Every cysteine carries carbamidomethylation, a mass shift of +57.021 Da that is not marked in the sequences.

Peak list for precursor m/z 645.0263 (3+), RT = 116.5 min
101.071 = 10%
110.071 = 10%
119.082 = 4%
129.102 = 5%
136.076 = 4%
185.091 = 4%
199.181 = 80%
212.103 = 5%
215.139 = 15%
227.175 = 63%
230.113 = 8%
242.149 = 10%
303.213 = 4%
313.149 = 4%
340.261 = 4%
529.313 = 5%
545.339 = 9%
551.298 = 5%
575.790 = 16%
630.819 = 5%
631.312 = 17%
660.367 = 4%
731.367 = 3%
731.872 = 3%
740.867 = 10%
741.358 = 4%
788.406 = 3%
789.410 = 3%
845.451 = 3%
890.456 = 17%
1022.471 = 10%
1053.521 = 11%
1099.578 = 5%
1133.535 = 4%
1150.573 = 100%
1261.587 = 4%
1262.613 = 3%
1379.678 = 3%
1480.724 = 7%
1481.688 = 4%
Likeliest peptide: unknown
Precursor neutral mass: 1932.057 Da

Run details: Enzymatic digestion was performed using trypsin. The mass spectrometer was Q Exactive.